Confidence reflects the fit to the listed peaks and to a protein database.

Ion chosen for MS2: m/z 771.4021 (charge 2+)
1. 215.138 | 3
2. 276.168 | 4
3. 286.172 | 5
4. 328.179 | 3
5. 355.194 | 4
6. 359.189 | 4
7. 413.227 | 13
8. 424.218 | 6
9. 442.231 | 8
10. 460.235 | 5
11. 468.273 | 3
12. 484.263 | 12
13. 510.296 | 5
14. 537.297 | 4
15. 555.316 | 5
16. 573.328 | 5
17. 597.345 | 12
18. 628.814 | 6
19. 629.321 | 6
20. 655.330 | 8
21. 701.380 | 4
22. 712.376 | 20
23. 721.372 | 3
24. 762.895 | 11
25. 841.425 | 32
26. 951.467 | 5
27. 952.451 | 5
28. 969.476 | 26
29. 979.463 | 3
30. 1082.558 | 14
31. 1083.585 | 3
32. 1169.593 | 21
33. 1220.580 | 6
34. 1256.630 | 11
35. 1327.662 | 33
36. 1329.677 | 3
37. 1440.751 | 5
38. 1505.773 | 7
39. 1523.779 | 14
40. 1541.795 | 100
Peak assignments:
| m/z | ion |
|---|---|
| 276.168 | y2 |
| 413.227 | y3 |
| 484.263 | y4 |
| 597.345 | y5 |
| 712.376 | y6 |
| 841.425 | y7 |
| 969.476 | y8 |
| 1082.558 | y9 |
| 1169.593 | y10 |
| 1256.630 | y11 |
| 628.814 | y11²⁺ |
| 1327.662 | y12 |
| 1440.751 | y13 |
| 215.138 | b2 |
| 286.172 | b3 |
| 460.235 | b5 |
| 573.328 | b6 |
| 701.380 | b7 |
| 951.467 | y8-H2O |
| 952.451 | y8-NH3 |
| 655.330 | y12-H2O²⁺ |
| 355.194 | b4-H2O |
| 442.231 | b5-H2O |
| 555.316 | b6-H2O |
| 762.895 | precursor-NH3²⁺ |
| 1541.795 | precursor |
| 629.321 | y11²⁺ isotope |
Best match: TLASSLQEDLAHTR (confidence 0.99)
Modifications: none
Molecular formula: C64H108N20O24
Calculated monoisotopic mass: 1540.7845 Da
Share of listed intensity explained: 86%
From protein: Cytospin-A (Specc1l, Q2KN98)
Residues: 622-635
Precursor neutral mass: 1540.790 Da

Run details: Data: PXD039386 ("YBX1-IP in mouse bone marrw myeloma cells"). Biological source: Mus musculus. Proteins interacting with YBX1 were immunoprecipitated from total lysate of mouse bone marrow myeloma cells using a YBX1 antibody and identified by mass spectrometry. Digestion enzyme: trypsin. Mass spectrometer Q Exactive HF, fragmentation CID.